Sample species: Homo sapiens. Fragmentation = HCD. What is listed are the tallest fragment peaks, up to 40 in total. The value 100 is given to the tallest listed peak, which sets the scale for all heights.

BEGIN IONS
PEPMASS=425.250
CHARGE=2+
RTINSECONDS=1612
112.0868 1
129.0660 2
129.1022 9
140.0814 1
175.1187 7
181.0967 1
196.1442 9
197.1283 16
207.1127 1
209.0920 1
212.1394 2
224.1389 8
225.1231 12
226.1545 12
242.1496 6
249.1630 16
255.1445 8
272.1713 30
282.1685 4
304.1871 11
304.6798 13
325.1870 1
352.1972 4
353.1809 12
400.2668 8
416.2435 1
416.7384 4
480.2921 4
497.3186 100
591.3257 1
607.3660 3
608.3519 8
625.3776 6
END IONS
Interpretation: [Gln->pyro-Glu]-QLQPKPR (prob. 0.99)
PTMs: cyclisation to pyroglutamate on the N-terminus | Monoisotopic mass: 848.4868 Da | Intensity explained: 83% | Cleavages seen: 5 of 6 | From protein: Hydroxysteroid dehydrogenase-like protein 2 (HSDL2, Q6YN16) | Organism: Homo sapiens | Precursor neutral mass: 848.485 Da | Residues the ladder does not order: Q1-L2
Fragment ions: 112.09: imm. R-NH3, 175.12: y1, 197.13: a2, 207.11: b2-H2O, 225.12: b2, 226.15: internal PK, 242.15: internal LQ, 249.16: y4++, 255.14: y2-NH3, 272.17: y2, 304.68: y5-NH3++, 325.19: a3, 353.18: b3, 400.27: y3, 416.24: parent-H2O++, 416.74: parent-NH3++, 480.29: y4-NH3, 497.32: y4, 608.35: y5-NH3, 625.38: y5